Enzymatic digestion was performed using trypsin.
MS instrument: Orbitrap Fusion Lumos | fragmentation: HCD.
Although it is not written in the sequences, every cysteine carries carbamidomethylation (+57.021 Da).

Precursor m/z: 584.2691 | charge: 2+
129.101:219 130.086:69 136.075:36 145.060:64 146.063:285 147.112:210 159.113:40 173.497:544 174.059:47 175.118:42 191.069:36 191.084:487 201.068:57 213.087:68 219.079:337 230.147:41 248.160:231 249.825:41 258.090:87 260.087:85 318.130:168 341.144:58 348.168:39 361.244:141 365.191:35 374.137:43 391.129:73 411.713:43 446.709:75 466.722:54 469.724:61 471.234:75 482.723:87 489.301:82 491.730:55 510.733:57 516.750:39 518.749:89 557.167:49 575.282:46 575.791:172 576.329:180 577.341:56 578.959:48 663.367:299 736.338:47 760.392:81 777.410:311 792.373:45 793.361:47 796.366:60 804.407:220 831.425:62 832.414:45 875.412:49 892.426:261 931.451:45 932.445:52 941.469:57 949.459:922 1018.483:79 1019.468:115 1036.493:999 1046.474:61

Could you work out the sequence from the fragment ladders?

Precursor m/z = 584.2691, charge = 2+, neutral mass = 1166.524 Da.

Reading the y ions from the C-terminus, with water plus a proton (19.018) as the start:
y1 147.112: +128.094 = K
y2 248.160: +101.048 = T
y3 361.244: +113.084 = L/I
y4 489.301: +128.057 = Q
y5 576.329: +87.028 = S
y6 663.367: +87.038 = S
y7 777.410: +114.043 = N
y8 892.426: +115.016 = D
y9 949.459: +57.033 = G
y10 1036.493: +87.034 = S
Mass difference, last y ion to MH+: 131.04 = M

b-ion ladder, read starting at the N-terminus, from a single proton (1.007):
b2 219.079: +218.072 = a gap that fits A + M(+15.99), or M + S (order open)
b4 391.129: +172.050 = a gap that fits D + G (order open)

The spectrum is assigned to MSGDNSSQLTK, calculated mass 1166.524 Da. Telling L from I takes more than these masses.

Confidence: 99%
Fragment annotation: [(129.101, "y(1)-H2O+"), (130.086, "y(1)-NH3+"), (145.060, "SG internal"), (147.112, "y(1)+"), (191.084, "a(2)+"), (201.068, "b(2)-H2O+"), (219.079, "b(2)+"), (230.147, "y(2)-H2O+"), (248.160, "y(2)+"), (258.090, "b(3)-H2O+"), (260.087, "SGD internal"), (361.244, "y(3)+"), (391.129, "b(4)+"), (466.722, "y(9)-NH3++"), (489.301, "y(4)+"), (518.749, "y(10)++"), (576.329, "y(5)+"), (663.367, "y(6)+"), (760.392, "y(7)-NH3+"), (777.410, "y(7)+"), (875.412, "y(8)-NH3+"), (892.426, "y(8)+"), (931.451, "y(9)-H2O+"), (949.459, "y(9)+"), (1018.483, "y(10)-H2O+"), (1019.468, "y(10)-NH3+"), (1036.493, "y(10)+")]